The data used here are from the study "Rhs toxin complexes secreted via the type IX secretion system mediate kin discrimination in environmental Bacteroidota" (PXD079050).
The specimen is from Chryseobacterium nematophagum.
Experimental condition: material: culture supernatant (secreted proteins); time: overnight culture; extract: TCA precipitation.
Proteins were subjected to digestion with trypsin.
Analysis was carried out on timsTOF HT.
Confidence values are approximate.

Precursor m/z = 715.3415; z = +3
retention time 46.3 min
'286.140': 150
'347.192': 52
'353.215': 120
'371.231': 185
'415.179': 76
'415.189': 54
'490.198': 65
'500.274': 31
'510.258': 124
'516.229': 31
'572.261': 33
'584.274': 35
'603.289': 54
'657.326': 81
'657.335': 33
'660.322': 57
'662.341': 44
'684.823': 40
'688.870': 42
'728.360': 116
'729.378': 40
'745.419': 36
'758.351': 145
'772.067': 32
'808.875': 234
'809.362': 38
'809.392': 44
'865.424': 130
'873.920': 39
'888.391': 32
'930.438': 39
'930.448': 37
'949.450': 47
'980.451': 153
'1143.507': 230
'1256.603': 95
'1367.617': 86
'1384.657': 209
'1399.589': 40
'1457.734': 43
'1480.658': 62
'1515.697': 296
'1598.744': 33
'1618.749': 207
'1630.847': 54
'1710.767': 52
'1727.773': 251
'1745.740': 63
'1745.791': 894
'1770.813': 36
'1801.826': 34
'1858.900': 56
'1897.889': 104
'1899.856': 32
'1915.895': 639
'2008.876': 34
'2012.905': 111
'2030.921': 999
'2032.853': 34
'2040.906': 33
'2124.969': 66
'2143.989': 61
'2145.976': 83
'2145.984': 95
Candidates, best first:
1. IDGIETMQIYDHAFYAEK [firm]
Mods: none; Calculated mass: 2142.9932 Da; Precursor mass error: +4.4 ppm; Matched intensity: 70%; Bonds covered: 15 of 17; Measured neutral mass: 2143.003 Da; Order not fixed by the main ion series: A16-K18
Peaks accounted for: 286.140: b3, 347.192: y3, 490.198: internal-ETMQ, 510.258: y4, 572.261: y9(2+), 657.326: y5, 728.360: y6, 758.351: y12(2+), 808.875: y13(2+), 809.362: b14-NH3(2+), 865.424: y7, 949.450: y16-H2O(2+), 980.451: y8, 1143.507: y9, 1256.603: y10, 1384.657: y11, 1515.697: y12, 1598.744: y13-H2O, 1727.773: y14-H2O, 1745.791: y14, 1897.889: y16-H2O, 1915.895: y16, 2012.905: y17-H2O, 2030.921: y17